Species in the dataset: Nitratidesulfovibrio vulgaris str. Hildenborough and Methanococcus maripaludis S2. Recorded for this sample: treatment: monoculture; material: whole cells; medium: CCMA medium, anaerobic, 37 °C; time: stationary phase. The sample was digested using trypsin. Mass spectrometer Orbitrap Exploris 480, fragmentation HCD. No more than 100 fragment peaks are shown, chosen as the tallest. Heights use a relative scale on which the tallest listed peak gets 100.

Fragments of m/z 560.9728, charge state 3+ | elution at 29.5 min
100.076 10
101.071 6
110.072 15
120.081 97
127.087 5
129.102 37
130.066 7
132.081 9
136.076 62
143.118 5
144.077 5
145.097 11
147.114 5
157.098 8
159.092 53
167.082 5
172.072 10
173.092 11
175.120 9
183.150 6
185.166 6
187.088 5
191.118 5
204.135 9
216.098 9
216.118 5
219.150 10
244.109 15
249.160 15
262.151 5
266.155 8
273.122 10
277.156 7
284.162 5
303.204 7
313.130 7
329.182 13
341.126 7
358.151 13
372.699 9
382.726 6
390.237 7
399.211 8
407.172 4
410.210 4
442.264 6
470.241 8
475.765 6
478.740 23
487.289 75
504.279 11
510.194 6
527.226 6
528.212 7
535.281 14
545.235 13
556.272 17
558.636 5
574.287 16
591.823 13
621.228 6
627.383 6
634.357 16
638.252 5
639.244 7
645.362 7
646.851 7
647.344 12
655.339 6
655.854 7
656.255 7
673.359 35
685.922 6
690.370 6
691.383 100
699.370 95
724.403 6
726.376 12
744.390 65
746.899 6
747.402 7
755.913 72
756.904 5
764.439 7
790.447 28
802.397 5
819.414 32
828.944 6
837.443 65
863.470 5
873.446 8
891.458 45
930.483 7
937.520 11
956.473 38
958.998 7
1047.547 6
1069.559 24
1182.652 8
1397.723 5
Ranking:
1. KTGDATVAFVGFPSVGK 99%
Mods: none | Precursor mass error: +4.9 ppm | Intensity explained: 39% | Backbone bonds with an ion: 12 of 16 | Measured neutral mass: 1679.897 Da | Stretches of unproven order: K1-T2, G3-T6
Peak assignments:
120.081 imm F
129.102 y1-H2O
147.114 y1
204.135 y2
284.162 PSV internal
303.204 y3
372.699 b8^2
390.237 y4
487.289 y5
556.272 b6-H2O
574.287 b6
634.357 y6
645.362 a7
655.339 b7-H2O
673.359 b7
691.383 y7
726.376 y15^2
744.390 b8
790.447 y8
863.470 a9
873.446 b9-H2O
891.458 b9
937.520 y9
1047.547 b11